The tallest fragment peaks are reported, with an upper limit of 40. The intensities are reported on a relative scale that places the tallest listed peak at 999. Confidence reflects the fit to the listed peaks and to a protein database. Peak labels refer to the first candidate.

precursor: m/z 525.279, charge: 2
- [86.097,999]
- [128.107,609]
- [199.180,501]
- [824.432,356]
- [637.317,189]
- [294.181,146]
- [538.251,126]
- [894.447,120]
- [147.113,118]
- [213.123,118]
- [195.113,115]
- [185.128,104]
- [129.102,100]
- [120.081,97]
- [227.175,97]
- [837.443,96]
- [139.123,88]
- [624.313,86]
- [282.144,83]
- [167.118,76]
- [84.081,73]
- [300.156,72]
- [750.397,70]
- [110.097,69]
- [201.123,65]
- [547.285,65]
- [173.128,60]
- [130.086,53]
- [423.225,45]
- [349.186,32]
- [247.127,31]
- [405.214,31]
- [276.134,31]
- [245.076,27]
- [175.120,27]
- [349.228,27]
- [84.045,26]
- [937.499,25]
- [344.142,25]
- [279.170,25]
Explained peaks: 147.113 is y1 +K, 294.181 is y2 +F, 423.225 is y3 +E, 538.251 is y4 +D, 637.317 is y5 +V, 750.397 is y6 +L, 837.443 is y7 +S, 894.447 is y8 +G, 213.123 is b2 +(+42.01)-LG, 300.156 is b3 +S, 129.102 is y1-H2O, 130.086 is y1-NH3, 405.214 is y3-H2O, 195.113 is b2-H2O, 282.144 is b3-H2O, 128.107 is a1, 185.128 is a2, 173.128 is internal SL-CO, 201.123 is internal SL, 245.076 is internal DE, 84.045 is immonium E-H2O, 84.081 is immonium K-NH3, 86.097 is immonium L/I, 120.081 is immonium F
Ranking:
* (+42.01)-LGSLVDEFK [0.99]
Modified residues: acetylation on the N-terminus
Intensity explained: 69%
Bond coverage: 8 of 8
Protein: X-ray repair cross-complementing protein 6 (XRCC6, P12956)
Protein positions: 518-526
Residues whose order the peaks leave open: none

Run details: The sample is from Homo sapiens. Experimental condition: strain: OVISE; material: cultured cells; genotype: ARID1A mutant with tet-inducible wild-type ARID1A; treatment: doxycycline (ARID1A induction); dose: 1 µg/ml; time: 96 h; medium: RPMI 1640 with 10% fetal calf serum. Protease: trypsin. Peptide fragmentation: HCD.